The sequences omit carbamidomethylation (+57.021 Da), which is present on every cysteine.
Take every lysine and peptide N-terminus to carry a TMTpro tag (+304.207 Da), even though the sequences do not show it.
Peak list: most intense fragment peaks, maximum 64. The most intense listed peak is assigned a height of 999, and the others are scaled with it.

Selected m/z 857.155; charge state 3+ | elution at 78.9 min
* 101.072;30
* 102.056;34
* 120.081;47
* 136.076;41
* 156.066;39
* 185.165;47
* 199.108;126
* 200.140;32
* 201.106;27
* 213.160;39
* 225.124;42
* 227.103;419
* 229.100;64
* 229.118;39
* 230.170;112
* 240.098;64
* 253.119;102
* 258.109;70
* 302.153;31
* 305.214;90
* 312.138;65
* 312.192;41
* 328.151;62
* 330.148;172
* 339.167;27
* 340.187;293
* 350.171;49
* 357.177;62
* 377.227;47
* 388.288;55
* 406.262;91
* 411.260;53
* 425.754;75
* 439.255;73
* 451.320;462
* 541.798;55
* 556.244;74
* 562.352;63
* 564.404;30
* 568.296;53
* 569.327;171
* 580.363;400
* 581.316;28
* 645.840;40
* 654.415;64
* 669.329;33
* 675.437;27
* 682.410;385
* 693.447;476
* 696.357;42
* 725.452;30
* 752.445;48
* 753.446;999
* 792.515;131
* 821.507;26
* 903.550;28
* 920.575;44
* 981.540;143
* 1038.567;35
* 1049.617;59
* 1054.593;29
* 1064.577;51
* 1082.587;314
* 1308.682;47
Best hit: TYIAPMTPELVEQVIEK, 0.99
Modified residues: only the fixed ones
Share of listed intensity explained: 86%
Observed mass: 2568.443 Da
Order taken from the database: P5-M6, P8-E9, L10-V11
Fragment ions: imm(Q) at 101.072 | imm(E) at 102.056 | imm(Y) at 136.076 | int. LV-CO at 185.165 | int. TP at 199.108 | int. PM-CO at 201.106 | int. LV at 213.160 | int. PE at 227.103 | int. PM at 229.100 | int. VE at 229.118 | int. EQ-H2O at 240.098 | int. EQ at 258.109 | cleaved tag at 305.214 | int. PMT-H2O at 312.138 | int. TPE at 328.151 | int. PMT at 330.148 | int. VEQ-H2O at 339.167 | int. PEL at 340.187 | int. VEQ at 357.177 | b1 at 406.262 | int. PELV at 439.255 | y1 at 451.320 | int. PMTPE at 556.244 | y2-H2O at 562.352 | int. PELVE at 568.296 | b2 at 569.327 | y2 at 580.363 | a3 at 654.415 | int. PMTPEL at 669.329 | y3-H2O at 675.437 | b3 at 682.410 | y3 at 693.447 | int. PELVEQ at 696.357 | a4 at 725.452 | b4 at 753.446 | y4 at 792.515 | y5-NH3 at 903.550 | y5 at 920.575 | b6 at 981.540 | y6 at 1049.617 | a7 at 1054.593 | b7-H2O at 1064.577 | b7 at 1082.587 | b9 at 1308.682

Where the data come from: This sample is of Arabidopsis thaliana origin. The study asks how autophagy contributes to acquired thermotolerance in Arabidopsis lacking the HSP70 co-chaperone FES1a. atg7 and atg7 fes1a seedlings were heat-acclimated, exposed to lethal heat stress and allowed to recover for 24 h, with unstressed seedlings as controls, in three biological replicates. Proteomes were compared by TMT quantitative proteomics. Experimental condition: material: seedlings; medium: MS solid medium. The enzyme used for digestion was trypsin. Acquisition details: instrument Q Exactive HF, fragmentation HCD.